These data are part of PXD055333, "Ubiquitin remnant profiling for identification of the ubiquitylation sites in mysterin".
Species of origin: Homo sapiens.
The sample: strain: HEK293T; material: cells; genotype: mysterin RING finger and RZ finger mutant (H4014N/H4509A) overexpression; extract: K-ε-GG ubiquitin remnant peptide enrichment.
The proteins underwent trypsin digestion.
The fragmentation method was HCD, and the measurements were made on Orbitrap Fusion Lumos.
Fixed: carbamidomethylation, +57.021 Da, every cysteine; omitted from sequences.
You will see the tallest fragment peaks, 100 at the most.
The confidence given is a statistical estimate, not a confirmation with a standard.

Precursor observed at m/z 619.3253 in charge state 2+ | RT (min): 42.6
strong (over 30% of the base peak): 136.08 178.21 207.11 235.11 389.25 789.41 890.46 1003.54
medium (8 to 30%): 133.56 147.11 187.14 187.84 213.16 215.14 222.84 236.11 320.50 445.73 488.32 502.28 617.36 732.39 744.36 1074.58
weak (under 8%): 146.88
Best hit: YALTGDEVK(+114.04)K
Probability: 90%
Could also be: YALTGDEVKK(+114.04), probability 5%
These differ only in where the modification sits.
Modified residues: a diglycine remnant of ubiquitin on K9
Molecular formula: C54H88N14O19
Monoisotopic mass: 1236.6350 Da
Explained intensity: 80%
Bond coverage: 9 of 9
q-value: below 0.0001
Marked peaks, assuming the first:
Imm-Y: 136.08
y1: 147.11
int. LT-CO: 187.14
a2: 207.11
int. LT: 215.14
b2: 235.11
y2: 389.25
y7^2: 445.73
y3: 488.32
y8^2: 502.28
y4: 617.36
y5: 732.39
y6: 789.41
y7: 890.46
y8: 1003.54
y9: 1074.58